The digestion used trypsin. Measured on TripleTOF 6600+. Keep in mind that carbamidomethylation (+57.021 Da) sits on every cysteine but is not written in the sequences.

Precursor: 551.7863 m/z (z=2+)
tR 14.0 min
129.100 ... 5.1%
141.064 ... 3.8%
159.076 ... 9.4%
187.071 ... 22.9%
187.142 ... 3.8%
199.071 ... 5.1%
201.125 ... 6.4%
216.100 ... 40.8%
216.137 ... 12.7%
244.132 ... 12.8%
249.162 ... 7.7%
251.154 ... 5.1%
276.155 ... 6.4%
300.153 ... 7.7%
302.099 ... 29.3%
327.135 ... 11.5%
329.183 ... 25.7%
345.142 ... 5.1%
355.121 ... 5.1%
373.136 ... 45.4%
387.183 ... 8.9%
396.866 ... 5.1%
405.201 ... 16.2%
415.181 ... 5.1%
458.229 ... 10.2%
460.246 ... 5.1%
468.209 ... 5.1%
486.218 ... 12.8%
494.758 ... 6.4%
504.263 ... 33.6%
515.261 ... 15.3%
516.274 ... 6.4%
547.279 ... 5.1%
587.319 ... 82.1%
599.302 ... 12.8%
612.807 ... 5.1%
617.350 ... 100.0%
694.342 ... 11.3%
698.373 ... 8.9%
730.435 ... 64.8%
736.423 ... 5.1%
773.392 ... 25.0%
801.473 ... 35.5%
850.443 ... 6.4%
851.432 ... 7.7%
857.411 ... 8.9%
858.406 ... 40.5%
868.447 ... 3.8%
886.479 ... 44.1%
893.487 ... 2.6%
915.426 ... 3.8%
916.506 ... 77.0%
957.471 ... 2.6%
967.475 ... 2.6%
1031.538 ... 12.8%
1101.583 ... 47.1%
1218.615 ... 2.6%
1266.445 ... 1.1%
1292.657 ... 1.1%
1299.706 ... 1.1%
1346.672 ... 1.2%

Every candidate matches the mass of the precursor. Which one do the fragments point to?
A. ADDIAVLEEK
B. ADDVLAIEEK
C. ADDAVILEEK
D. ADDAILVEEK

Answer: D (ADDAILVEEK). Matches among the b and y ions: 12 for A, 9 for B, 11 for C and 15 for D.

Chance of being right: 0.99
Fragment assignments:
y5 617.350
y8 916.506
y6 730.435
b4 373.136
y7 801.473
y4 504.263
b3 302.099
b2 187.071
y3 405.201
b6 599.302
b5 486.218
y9 1031.538
a2 159.076
y3-H2O 387.183
b7 698.373
DAI internal 300.153
y9^2 516.274
y2 276.155
a4 345.142
DDAI internal 415.181
b5-H2O 468.209
b4-H2O 355.121